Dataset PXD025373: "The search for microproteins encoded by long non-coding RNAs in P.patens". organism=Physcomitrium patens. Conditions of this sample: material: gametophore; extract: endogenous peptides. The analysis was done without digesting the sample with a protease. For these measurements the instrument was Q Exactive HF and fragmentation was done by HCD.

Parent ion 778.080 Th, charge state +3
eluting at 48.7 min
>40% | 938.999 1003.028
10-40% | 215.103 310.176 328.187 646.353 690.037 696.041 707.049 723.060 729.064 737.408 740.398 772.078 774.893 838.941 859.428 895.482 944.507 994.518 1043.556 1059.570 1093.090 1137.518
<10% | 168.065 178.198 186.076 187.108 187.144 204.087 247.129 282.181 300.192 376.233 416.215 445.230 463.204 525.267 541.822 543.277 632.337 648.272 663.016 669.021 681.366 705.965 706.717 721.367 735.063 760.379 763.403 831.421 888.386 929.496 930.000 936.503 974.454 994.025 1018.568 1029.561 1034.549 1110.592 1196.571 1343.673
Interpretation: [Acetyl]-ATIQSIKARAIYDSRGNPTVE
Posterior probability: 0.99
PTMs: acetylation on the N-terminus
Formula: C100H166N30O34
Share of listed intensity explained: 71%
Backbone bonds with an ion: 14 of 20
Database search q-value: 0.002
Organism: Physcomitrium patens
Observed mass: 2331.218 Da
Residues whose order the peaks leave open: A8-A10, S14-N17, P18-T19
Annotation: a2 187.11, b2 215.10, y2 247.13, a3 300.19, b3-H2O 310.18, b3 328.19, y4 445.23, b5-H2O 525.27, b10++ 541.82, b5 543.28, y18+++ 669.02, y19+++ 706.72, y19+++ isotope 707.05, b13++ 737.41, y20+++ 740.40, p-H2O+++ 772.08, y14++ 774.89, y15++ 838.94, y8 859.43, y16++ 895.48, y17-H2O++ 930.00, y17++ 939.00, b17++ 944.51, y9 974.45, y18-H2O++ 994.03, y18-NH3++ 994.52, y18++ 1003.03, b19-H2O++ 1034.55, b19++ 1043.56, y19++ 1059.57, b20++ 1093.09, y10 1137.52